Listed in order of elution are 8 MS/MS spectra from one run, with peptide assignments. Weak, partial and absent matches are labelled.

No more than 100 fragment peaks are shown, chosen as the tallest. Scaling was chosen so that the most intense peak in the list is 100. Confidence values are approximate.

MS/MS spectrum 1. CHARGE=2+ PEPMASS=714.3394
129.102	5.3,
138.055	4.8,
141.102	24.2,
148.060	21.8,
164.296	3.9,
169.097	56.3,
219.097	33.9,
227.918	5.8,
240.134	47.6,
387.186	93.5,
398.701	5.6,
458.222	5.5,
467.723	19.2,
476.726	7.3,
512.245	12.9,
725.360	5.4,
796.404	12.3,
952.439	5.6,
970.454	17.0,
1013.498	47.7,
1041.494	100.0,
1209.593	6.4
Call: AERAPEAASSAPAAE (prob. 0.90)
PTMs: none; Backbone bonds with an ion: 6 of 14
Annotation:
148.060  y1
219.097  y2
387.186  y4
458.222  y5
725.360  b7
796.404  b8
398.701  b8++
970.454  b10
1041.494  b11
1209.593  b13
952.439  b10-H2O
476.726  b10-H2O++
512.245  b11-H2O++
1013.498  a11
141.102  AP-CO internal
169.097  AP internal
240.134  APA internal

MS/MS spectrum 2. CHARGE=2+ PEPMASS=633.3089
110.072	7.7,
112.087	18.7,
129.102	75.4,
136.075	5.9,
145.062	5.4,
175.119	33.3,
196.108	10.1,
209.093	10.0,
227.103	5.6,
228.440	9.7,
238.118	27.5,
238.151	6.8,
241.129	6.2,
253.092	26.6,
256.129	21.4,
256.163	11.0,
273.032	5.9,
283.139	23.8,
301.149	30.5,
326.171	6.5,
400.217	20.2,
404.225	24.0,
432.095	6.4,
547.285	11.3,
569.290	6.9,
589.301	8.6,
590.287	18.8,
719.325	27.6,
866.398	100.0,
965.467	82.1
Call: [Carbamidomethyl]-DKVFEADTQR (prob. 0.65); alternatively D[Carbamidomethyl]KVFEADTQR (prob. 0.10); alternatively anything else (prob. 0.25)
Too few site-determining ions to place the modification firmly.
Annotation for the first candidate:
175.119  y1
404.225  y3
590.287  y5
719.325  y6
866.398  y7
965.467  y8
301.149  b2
400.217  b3
547.285  b4
283.139  b2-H2O
145.062  a1
112.087  R-NH3 immonium

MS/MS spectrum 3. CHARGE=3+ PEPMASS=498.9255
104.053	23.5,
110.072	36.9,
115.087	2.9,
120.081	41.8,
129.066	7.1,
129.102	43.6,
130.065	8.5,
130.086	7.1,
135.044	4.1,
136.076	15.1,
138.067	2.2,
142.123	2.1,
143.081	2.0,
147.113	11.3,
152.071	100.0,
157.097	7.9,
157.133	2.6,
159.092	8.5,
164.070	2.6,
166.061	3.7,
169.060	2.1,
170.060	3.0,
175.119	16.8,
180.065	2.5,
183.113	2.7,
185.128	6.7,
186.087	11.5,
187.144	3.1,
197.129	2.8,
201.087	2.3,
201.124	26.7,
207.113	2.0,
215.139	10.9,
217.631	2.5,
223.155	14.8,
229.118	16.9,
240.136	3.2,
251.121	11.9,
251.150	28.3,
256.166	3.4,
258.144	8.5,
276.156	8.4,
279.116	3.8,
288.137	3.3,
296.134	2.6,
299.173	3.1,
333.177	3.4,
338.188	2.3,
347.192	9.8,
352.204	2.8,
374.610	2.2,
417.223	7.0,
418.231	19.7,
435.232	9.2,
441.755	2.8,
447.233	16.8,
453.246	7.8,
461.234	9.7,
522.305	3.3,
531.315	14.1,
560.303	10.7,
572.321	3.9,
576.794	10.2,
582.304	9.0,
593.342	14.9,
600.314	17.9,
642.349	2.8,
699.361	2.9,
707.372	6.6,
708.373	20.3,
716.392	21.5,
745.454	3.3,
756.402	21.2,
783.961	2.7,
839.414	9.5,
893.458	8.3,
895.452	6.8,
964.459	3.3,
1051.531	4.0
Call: VEITSAHYAAIYR via the M+1 peak (prob. 0.90)
PTMs: none; Backbone bonds with an ion: 9 of 12
Annotation:
175.119  y1
338.188  y2
522.305  y4
593.342  y5
756.402  y6
893.458  y7
447.233  y7++
1051.531  y9
576.794  y10++
229.118  b2
201.124  a2
256.166  AAI internal
296.134  SAH internal
110.072  H immonium
136.076  Y immonium

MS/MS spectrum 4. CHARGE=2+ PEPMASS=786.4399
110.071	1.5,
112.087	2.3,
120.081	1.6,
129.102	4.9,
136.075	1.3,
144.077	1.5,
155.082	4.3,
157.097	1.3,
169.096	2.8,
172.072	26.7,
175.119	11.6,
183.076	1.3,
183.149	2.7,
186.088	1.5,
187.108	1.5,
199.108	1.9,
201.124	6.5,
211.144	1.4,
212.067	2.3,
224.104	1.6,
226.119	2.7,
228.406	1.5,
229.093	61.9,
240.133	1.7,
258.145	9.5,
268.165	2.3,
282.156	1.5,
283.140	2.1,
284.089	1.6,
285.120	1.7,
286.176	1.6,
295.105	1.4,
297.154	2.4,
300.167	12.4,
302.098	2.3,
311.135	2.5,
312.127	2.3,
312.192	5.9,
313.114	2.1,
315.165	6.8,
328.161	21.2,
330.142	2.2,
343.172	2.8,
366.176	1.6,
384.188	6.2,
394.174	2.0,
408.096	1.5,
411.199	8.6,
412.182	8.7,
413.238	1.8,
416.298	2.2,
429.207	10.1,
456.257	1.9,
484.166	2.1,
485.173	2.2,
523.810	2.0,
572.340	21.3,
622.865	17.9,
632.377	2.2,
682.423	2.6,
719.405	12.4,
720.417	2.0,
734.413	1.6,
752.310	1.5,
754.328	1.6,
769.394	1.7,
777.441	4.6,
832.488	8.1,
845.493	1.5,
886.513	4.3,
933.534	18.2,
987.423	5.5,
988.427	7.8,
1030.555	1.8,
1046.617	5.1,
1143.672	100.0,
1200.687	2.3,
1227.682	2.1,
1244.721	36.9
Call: NGGVTPLTLSSELKR (prob. 0.99)
PTMs: none; Backbone bonds with an ion: 11 of 14
Annotation:
175.119  y1
416.298  y3
632.377  y5
719.405  y6
832.488  y7
933.534  y8
1046.617  y9
523.810  y9++
1143.672  y10
572.340  y10++
1244.721  y11
622.865  y11++
172.072  b2
229.093  b3
328.161  b4
429.207  b5
1227.682  y11-NH3
720.417  y14-H2O++
212.067  b3-NH3
311.135  b4-NH3
411.199  b5-H2O
412.182  b5-NH3
144.077  a2
300.167  a4
777.441  prec-H2O++
129.102  GV-CO internal
157.097  GV internal
183.149  PL-CO internal
199.108  TP internal
201.124  VT internal
211.144  PL internal
240.133  GVT-H2O internal
258.145  GVT internal
312.192  TPL internal
315.165  GGVT internal
413.238  TPLT internal
112.087  R-NH3 immonium

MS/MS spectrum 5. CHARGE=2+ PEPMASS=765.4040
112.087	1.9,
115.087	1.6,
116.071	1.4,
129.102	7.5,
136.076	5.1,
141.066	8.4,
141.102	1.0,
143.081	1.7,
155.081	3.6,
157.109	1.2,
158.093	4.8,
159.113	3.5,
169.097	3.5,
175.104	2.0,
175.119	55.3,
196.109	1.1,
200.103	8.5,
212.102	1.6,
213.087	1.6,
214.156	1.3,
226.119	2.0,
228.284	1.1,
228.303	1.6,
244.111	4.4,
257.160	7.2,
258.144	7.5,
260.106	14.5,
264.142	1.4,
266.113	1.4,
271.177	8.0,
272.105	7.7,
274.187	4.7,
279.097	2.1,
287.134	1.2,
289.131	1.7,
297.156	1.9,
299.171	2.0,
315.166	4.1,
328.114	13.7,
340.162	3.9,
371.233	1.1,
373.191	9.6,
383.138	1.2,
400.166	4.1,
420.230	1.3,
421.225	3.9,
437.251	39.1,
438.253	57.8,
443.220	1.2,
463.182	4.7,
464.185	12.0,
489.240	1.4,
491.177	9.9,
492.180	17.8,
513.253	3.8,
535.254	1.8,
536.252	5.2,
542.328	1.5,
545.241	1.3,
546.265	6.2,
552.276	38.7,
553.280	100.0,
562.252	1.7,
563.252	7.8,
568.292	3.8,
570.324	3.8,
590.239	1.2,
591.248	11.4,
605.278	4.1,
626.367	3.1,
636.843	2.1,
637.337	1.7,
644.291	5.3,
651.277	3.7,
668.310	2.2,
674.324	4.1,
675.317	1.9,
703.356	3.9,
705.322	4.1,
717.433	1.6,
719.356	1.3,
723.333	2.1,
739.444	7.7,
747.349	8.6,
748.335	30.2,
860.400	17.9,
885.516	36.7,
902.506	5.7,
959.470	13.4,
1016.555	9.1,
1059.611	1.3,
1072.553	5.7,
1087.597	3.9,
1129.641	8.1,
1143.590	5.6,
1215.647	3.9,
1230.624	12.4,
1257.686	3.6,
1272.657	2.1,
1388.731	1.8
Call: AAGVSALVWQGGQER via the M+1 peak (prob. 0.90)
PTMs: none; Backbone bonds with an ion: 11 of 14
Annotation:
175.119  y1
489.240  y4
546.265  y5
674.324  y6
860.400  y7
959.470  y8
1072.553  y9
1143.590  y10
1230.624  y11
143.081  b2
200.103  b3
299.171  b4
570.324  b7
157.109  y1-H2O
158.093  y1-NH3
287.134  y2-NH3
115.087  a2
271.177  a4
542.328  a7
112.087  R-NH3 immonium

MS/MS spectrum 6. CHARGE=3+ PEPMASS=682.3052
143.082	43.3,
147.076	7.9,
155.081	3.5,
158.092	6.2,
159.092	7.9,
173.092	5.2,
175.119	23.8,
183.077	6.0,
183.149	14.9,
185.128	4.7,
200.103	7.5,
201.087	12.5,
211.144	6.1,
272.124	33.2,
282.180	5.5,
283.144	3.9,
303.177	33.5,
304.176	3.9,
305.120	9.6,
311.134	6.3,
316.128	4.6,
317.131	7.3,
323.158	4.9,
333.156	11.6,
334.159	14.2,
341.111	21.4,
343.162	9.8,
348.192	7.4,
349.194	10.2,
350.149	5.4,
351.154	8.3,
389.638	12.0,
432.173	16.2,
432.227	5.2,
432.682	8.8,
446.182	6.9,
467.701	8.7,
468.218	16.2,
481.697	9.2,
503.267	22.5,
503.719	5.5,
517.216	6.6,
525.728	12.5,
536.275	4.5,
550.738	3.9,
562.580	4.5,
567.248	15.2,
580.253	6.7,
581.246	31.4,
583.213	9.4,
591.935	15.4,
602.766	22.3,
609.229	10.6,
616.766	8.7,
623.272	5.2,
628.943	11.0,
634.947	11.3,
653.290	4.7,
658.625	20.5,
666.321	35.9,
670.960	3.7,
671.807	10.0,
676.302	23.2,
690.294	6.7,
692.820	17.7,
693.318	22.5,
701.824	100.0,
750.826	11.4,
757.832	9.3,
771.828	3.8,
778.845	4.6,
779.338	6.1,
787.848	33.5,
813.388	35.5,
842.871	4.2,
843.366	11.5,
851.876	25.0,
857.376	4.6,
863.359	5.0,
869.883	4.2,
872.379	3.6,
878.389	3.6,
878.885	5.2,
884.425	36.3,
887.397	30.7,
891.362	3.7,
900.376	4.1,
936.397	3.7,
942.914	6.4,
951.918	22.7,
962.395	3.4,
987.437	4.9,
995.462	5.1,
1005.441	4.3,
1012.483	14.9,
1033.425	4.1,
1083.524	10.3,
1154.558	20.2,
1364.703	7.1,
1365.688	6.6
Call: AAEAQGDPIAAQAFYAEGAR, carrying a calcium ion in place of two protons (+37.947 Da) at an undetermined site (prob. 0.90)
Annotation:
175.119  y1
303.177  y3
666.321  y6
813.388  y7
884.425  y8
1012.483  y9
1083.524  y10
1154.558  y11
1364.703  y13
787.848  y15++
851.876  y16++
887.397  y17++
591.935  y17+++
951.918  y18++
634.947  y18+++
987.437  y19++
658.625  y19+++
143.082  b2
272.124  b3
343.162  b4
962.395  b10
1033.425  b11
158.092  y1-NH3
995.462  y9-NH3
750.826  y14-NH3++
778.845  y15-H2O++
779.338  y15-NH3++
842.871  y16-H2O++
843.366  y16-NH3++
878.389  y17-H2O++
878.885  y17-NH3++
942.914  y18-H2O++
676.302  prec-H2O+++
173.092  AE-CO internal
183.077  AE-H2O internal
183.149  PI-CO internal
185.128  IA internal
200.103  AQ internal
201.087  AE internal
211.144  PI internal
282.180  PIA internal

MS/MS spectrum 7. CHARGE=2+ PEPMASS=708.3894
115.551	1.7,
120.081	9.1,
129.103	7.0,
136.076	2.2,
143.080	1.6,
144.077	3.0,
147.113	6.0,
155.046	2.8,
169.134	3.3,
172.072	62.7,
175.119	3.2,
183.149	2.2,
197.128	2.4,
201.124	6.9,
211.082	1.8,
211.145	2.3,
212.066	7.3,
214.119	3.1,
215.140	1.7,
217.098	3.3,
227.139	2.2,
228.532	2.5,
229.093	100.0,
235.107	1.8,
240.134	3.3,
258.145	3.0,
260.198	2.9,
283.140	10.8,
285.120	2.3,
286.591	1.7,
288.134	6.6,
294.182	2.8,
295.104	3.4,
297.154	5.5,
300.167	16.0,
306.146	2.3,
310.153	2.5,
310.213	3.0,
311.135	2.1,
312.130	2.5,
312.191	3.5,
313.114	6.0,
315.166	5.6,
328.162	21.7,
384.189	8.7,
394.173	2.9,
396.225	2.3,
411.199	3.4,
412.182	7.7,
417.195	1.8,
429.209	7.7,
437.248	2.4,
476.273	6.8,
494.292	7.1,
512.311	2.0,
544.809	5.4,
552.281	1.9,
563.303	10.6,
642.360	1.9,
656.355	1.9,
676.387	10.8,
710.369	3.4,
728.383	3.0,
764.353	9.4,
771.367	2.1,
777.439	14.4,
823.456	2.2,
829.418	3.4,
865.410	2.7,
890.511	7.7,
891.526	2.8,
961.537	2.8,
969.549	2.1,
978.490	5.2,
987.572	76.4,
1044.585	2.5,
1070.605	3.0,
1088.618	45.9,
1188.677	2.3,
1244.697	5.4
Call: NGGVTPLTLSSELK (prob. 0.99)
PTMs: none; Backbone bonds with an ion: 11 of 13
Annotation:
147.113  y1
260.198  y2
476.273  y4
563.303  y5
676.387  y6
777.439  y7
890.511  y8
987.572  y9
494.292  y9++
1088.618  y10
544.809  y10++
172.072  b2
229.093  b3
328.162  b4
429.209  b5
129.103  y1-H2O
437.248  y8-NH3++
1070.605  y10-H2O
642.360  y13-H2O++
155.046  b2-NH3
211.082  b3-H2O
212.066  b3-NH3
310.153  b4-H2O
311.135  b4-NH3
411.199  b5-H2O
412.182  b5-NH3
144.077  a2
300.167  a4
183.149  PL-CO internal
197.128  LT-H2O internal
201.124  VT internal
211.145  PL internal
214.119  GGV internal
215.140  LT internal
240.134  GVT-H2O internal
258.145  GVT internal
294.182  TPL-H2O internal
312.191  TPL internal
315.166  GGVT internal
417.195  LSSE internal
512.311  PLTLS internal

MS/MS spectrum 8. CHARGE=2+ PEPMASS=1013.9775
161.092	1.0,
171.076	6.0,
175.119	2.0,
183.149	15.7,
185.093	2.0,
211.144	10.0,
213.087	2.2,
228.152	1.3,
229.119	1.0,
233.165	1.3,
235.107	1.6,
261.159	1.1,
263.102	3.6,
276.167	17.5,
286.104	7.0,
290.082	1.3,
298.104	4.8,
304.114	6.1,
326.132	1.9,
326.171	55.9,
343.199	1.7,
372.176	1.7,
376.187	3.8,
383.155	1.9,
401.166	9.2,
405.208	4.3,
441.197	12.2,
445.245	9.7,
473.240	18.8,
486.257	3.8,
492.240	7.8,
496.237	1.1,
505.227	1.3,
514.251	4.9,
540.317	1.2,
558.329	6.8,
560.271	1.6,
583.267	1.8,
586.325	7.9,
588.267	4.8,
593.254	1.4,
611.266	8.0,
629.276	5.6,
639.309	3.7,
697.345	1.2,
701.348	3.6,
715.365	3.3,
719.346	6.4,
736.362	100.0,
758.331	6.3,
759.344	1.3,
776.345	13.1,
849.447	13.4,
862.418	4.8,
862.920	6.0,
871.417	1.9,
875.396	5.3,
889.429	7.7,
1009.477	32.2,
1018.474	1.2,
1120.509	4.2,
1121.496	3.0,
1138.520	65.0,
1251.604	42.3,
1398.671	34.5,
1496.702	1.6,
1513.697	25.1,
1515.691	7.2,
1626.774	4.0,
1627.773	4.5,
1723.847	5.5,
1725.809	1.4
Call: STDPLDFIEC[Carbamidomethyl]IPFSETR (prob. 0.99)
PTMs: carbamidomethylation on C10; Backbone bonds with an ion: 14 of 16
Annotation:
175.119  y1
276.167  y2
405.208  y3
492.240  y4
639.309  y5
736.362  y6
849.447  y7
1009.477  y8
1138.520  y9
1251.604  y10
1398.671  y11
1513.697  y12
1626.774  y13
1723.847  y14
862.418  y14++
304.114  b3
401.166  b4
514.251  b5
629.276  b6
776.345  b7
889.429  b8
1018.474  b9
1120.509  y9-H2O
1121.496  y9-NH3
171.076  b2-H2O
286.104  b3-H2O
383.155  b4-H2O
496.237  b5-H2O
611.266  b6-H2O
758.331  b7-H2O
871.417  b8-H2O
161.092  a2
486.257  a5
183.149  PL-CO internal
185.093  DP-CO internal
211.144  PL internal
213.087  DP internal
229.119  LD internal
233.165  FI-CO internal
235.107  FS internal
261.159  FI internal
263.102  DF internal
290.082  EC[Carbamidomethyl] internal
326.171  DPL internal
376.187  LDF internal
441.197  DPLD internal
445.245  IPFS internal
473.240  PLDF internal
505.227  DFIE internal
586.325  PLDFI internal
715.365  PLDFIE internal
862.920  y14++ 13C
1627.773  y13 13C

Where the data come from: Sample origin: Caulobacter vibrioides. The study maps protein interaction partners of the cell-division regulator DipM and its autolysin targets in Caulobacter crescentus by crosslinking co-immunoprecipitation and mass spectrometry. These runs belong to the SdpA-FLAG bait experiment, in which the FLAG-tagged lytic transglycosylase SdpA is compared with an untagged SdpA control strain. Conditions of this sample: strain: NA1000 derivative; material: cells; extract: anti-FLAG co-immunoprecipitation after formaldehyde crosslinking. The peptides result from digestion with trypsin. Mass spectrometer: Q Exactive Plus. Fragmentation method: HCD.